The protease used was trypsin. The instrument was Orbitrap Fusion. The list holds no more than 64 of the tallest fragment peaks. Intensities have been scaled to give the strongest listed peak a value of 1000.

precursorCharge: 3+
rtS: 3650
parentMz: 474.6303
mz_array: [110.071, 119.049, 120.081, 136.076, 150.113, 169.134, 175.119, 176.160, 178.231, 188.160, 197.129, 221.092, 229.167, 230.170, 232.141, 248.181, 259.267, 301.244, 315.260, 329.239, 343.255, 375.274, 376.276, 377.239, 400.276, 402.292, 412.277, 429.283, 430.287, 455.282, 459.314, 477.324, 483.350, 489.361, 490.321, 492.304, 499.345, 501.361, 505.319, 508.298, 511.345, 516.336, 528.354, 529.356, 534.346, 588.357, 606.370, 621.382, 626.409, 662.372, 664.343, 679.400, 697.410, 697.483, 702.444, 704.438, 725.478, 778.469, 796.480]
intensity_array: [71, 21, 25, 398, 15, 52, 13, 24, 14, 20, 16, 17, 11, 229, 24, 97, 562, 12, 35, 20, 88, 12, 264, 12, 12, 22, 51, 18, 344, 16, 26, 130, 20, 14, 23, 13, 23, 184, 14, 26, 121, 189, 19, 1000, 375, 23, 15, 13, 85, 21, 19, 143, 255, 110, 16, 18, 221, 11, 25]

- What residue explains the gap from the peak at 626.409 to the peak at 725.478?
  The spacing of 99.069 matches valine (V), whose residue mass is 99.068.

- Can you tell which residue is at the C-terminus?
  Lysine, K.

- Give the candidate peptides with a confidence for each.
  {"(tmt)-LSVPVYGTK(tmt)": "99%"}

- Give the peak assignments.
  y1 +K(tmt) = 376.276, y2 +T = 477.324, y3 +G = 534.346, y4 +Y = 697.410, y5 +V = 796.480, b1 +(tmt)-L = 343.255, b2 +S = 430.287, b3 +V = 529.356, b4 +P = 626.409, b5 +V = 725.478, y2-H2O = 459.314, y3-H2O = 516.336, y4-H2O = 679.400, y5-H2O = 778.469, b2-H2O = 412.277, b3-H2O = 511.345, a1 = 315.260, a2 = 402.292, a3 = 501.361, a5 = 697.483, internal-VP-CO = 169.134, internal-VP = 197.129, internal-YG = 221.092, imm Y = 136.076, tag ion = 230.170

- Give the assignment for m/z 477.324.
  Identity of m/z 477.324: y2 - the last 2 residues (TK), charge 1+.

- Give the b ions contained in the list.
  b1, b2, b3, b4 and b5.

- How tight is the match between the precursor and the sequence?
  The calculated m/z comes out at 474.6305, for an error of -0.3 ppm.